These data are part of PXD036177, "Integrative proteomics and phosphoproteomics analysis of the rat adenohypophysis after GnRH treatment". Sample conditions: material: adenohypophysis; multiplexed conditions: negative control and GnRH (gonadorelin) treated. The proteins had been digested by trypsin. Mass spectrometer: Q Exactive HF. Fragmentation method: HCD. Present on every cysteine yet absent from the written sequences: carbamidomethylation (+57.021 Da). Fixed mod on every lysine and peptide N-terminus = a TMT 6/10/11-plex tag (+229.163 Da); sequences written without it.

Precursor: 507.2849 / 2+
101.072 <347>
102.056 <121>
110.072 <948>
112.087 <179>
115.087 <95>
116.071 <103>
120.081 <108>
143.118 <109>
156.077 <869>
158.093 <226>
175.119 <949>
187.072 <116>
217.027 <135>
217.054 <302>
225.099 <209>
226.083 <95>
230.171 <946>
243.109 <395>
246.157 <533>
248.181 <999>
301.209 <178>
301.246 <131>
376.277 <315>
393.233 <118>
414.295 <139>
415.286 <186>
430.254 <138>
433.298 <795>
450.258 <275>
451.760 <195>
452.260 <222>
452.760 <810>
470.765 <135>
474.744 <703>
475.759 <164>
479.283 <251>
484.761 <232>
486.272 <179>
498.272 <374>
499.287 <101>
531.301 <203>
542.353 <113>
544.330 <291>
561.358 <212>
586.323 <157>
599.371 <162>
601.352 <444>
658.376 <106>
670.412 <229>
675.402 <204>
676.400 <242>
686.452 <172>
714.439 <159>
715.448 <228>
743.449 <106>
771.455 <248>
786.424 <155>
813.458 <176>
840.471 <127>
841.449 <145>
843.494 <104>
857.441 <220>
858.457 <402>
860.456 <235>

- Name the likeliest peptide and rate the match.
    AIQGATSH | 0.99

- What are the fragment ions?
  101.072  imm Q
110.072  imm H
156.077  y1
225.099  y2-H2O
230.171  whole tag
243.109  y2
301.209  b1
414.295  b2
498.272  precursor-H2O(2+)
542.353  b3
599.371  b4
670.412  b5
771.455  b6
840.471  b7-H2O
841.449  b7-NH3

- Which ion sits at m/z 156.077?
  At m/z 156.077: y1, corresponding to the last residue (H), charge 1+.

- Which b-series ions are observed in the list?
  b1, b2, b3, b4, b5 and b6.